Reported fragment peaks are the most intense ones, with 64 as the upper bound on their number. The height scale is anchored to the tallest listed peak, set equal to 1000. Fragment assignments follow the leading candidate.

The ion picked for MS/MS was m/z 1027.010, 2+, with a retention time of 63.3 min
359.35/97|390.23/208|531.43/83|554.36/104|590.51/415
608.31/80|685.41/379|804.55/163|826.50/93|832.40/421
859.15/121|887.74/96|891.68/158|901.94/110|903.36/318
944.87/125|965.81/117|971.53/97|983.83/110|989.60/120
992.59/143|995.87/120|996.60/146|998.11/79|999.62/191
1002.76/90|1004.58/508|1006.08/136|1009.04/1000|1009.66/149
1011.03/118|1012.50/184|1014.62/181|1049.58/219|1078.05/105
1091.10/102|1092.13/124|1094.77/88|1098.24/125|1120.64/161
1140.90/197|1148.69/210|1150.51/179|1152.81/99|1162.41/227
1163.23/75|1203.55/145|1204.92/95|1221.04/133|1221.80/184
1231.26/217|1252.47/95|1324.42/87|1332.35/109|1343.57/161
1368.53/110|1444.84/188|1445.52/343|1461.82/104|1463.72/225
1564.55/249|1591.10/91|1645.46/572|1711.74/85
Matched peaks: 390.23 y4, 590.51 y6, 804.55 y8, 891.68 y9, 992.59 y10, 1049.58 y11, 1150.51 y12, 1221.80 y13, 1368.53 y14, 971.53 y19++, 685.41 b6, 832.40 b7, 903.36 b8, 1004.58 b9, 1162.41 b11, 1463.72 b14, 554.36 b5-H2O, 1163.23 b11 M+1
Likeliest peptide: [Gln->pyro-Glu]-QPFSEIFATGTSTLTVDGAK 99%
Molecular formula: C92H141N21O32
Bonds covered: 10 of 19
Order not fixed by the main ion series: P2-I6, T13-L14, T15-V16, D17-K20

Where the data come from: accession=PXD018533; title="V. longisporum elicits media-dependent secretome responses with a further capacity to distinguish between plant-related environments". Organism: Verticillium longisporum. Sample details: strain: Vl43; material: culture supernatant (exoproteome); medium: simulated xylem medium; time: 4 days in test medium after 4 days pre-culture. Cleaved with trypsin. MS instrument: LTQ Orbitrap Velos | fragmentation: CID. Fragment tolerance: 0.5 m/z.